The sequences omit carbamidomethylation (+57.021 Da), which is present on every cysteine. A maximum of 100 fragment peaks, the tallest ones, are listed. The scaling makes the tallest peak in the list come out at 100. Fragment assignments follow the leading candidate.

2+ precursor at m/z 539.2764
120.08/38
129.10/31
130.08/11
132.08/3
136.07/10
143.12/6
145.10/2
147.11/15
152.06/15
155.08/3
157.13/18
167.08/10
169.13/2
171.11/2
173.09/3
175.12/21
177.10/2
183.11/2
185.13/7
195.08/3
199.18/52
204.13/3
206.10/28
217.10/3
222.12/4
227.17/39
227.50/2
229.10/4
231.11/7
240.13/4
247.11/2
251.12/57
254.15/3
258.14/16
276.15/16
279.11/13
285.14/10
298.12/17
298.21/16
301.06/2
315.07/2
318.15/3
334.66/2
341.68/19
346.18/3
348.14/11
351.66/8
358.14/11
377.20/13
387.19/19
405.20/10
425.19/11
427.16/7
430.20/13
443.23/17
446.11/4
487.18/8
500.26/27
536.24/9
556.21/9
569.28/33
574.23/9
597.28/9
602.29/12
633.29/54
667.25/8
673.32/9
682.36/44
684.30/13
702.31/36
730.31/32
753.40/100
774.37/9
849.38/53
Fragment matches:
mz,ion
175.12,y1
346.18,y4
443.23,y5
222.12,y5^2
500.26,y6
667.25,y7
227.17,b2
298.21,b3
569.28,y7-H3PO4
285.14,y7-H3PO4^2
682.36,y8-H3PO4
341.68,y8-H3PO4^2
753.40,y9-H3PO4
377.20,y9-H3PO4^2
199.18,a2
Proposed sequence: LLALS[+79.9663]GPGGGR [very high, 99%]
Precursor error: +0.3 ppm
Bond coverage: 7 of 10
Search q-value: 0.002
Organism: Homo sapiens
Order taken from the database: none

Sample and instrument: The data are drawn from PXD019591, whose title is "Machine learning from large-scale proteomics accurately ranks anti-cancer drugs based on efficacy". The sample was taken from Homo sapiens. Conditions of this sample: material: cancer cell line. Protein cleavage by trypsin. Which instrument? Q Exactive Plus.